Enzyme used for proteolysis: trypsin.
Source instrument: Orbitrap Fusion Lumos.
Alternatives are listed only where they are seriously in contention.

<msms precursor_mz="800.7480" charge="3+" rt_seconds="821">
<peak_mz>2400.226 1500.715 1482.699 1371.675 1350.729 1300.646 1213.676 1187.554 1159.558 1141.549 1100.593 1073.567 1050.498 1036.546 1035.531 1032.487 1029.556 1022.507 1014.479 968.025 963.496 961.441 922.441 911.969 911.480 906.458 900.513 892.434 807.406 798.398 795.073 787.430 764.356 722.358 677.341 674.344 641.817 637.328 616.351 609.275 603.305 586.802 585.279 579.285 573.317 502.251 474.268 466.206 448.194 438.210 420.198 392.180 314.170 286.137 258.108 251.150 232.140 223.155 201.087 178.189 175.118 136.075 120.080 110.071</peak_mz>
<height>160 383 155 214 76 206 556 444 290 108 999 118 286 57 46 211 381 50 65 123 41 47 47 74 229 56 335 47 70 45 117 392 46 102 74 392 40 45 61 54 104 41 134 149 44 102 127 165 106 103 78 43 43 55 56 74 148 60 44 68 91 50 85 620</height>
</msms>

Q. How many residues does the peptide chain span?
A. Number of residues: 23.

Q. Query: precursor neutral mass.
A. 2399.222 Da, i.e. (m/z − 1.00728) × 3.

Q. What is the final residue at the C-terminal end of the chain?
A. The residue is arginine (R).

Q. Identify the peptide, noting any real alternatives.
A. EGAAHLGQQSAHLAELIAELEGR (99%)

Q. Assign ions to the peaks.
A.
- y10, 1100.593
- imm H, 110.071
- y11, 1213.676
- b12, 1187.554
- y7, 787.430
- y6, 674.344
- b15, 1500.715
- y9, 1029.556
- y8, 900.513
- a12, 1159.558
- b11, 1050.498
- y17²⁺, 911.480
- b14, 1371.675
- b11-H2O, 1032.487
- b13, 1300.646
- b5, 466.206
- precursor, 2400.226
- b15-H2O, 1482.699
- b6, 579.285
- y2, 232.140
- b12-H2O²⁺, 585.279
- y4, 474.268
- y18²⁺, 968.025
- precursor-NH3³⁺, 795.073
- b5-H2O, 448.194
- y5, 603.305
- b9-NH3²⁺, 438.210
- y1, 175.118
- y12, 1350.729
- internal HL, 251.150
- b14-H2O²⁺, 677.341
- b16²⁺, 807.406
- internal HL-CO, 223.155
- y19²⁺, 1036.546
- b3, 258.108
- b9, 892.434
- b10-H2O, 961.441
- b8, 764.356
- b16-H2O²⁺, 798.398
- internal AE, 201.087
- internal LAE, 314.170
- b13-H2O²⁺, 641.817

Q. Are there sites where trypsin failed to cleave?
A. Zero missed sites.

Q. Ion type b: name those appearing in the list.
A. b3, b5, b6, b8, b9, b11, b12, b13, b14, b15 and b16.